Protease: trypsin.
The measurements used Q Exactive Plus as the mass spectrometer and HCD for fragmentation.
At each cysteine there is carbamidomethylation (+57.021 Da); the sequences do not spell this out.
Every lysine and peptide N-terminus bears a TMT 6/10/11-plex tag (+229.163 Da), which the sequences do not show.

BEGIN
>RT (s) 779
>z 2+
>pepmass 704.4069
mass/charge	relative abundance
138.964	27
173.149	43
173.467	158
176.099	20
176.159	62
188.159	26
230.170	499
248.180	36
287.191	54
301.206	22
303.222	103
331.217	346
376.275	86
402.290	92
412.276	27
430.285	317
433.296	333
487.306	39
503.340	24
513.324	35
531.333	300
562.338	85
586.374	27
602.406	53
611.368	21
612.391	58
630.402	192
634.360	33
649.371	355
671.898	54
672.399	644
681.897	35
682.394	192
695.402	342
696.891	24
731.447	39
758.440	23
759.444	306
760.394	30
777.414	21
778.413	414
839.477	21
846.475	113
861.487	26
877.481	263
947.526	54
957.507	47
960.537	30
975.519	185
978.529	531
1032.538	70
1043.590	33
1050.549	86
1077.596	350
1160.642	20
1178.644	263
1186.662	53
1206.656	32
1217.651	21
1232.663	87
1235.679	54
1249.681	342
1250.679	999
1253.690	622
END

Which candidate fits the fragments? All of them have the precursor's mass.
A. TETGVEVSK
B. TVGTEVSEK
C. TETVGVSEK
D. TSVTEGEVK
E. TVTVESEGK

E fits best.

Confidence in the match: confident
Peak identities: [(230.170, "tag ion"), (303.222, "a1"), (331.217, "b1"), (376.275, "y1"), (402.290, "a2"), (412.276, "b2-H2O"), (430.285, "b2"), (433.296, "y2"), (503.340, "a3"), (513.324, "b3-H2O"), (531.333, "b3"), (562.338, "y3"), (602.406, "a4"), (612.391, "b4-H2O"), (630.402, "b4"), (649.371, "y4"), (695.402, "parent-H2O^2+"), (731.447, "a5"), (759.444, "b5"), (778.413, "y5"), (846.475, "b6"), (877.481, "y6"), (947.526, "a7"), (957.507, "b7-H2O"), (975.519, "b7"), (978.529, "y7"), (1032.538, "b8"), (1077.596, "y8")]